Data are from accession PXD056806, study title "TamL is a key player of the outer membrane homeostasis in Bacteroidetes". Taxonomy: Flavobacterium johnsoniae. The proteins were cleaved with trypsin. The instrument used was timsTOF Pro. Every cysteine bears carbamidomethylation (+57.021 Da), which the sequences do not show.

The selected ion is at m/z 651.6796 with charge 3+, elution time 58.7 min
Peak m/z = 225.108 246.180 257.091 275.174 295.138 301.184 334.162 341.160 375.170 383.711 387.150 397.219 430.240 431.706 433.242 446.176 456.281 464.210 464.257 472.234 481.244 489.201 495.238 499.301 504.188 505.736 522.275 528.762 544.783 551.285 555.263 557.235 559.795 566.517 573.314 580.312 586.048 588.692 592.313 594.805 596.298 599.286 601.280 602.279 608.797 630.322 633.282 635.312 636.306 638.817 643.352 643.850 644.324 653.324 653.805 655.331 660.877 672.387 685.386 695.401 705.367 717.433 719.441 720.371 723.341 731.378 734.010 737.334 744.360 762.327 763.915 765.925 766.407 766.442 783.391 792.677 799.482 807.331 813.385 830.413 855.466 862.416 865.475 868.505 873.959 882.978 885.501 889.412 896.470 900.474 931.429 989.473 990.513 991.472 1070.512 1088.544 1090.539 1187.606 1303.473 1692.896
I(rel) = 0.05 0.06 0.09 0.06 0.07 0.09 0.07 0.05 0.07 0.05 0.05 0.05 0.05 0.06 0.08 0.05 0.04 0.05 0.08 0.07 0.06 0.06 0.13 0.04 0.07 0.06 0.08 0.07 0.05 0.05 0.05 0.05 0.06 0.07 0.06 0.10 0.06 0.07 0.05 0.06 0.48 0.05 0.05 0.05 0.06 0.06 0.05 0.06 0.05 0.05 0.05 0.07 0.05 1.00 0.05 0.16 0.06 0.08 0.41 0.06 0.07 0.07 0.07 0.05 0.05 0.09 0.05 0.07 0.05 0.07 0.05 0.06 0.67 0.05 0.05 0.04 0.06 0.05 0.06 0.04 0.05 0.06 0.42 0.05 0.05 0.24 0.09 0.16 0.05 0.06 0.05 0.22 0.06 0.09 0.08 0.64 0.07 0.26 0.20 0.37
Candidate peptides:
* STSEDLKEVVVIGYGTQK | 99%
Modifications: none; Share of listed intensity explained: 46%; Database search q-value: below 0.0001; Neutral mass: 1952.017 Da
Assigned peaks:
ion	m/z
y2	275.174
y7++	383.711
b4-H2O	387.150
y4	433.242
KEVV internal	456.281
b9++	495.238
b10++	544.783
y5	596.298
b6	633.282
y6-H2O	635.312
y6-NH3	636.306
y6	653.324
y12++	660.877
y13++	717.433
y14-H2O++	765.925
y7	766.407
y8	865.475
y16-H2O++	873.959
y16++	882.978
b9	989.473
b10	1088.544
b11	1187.606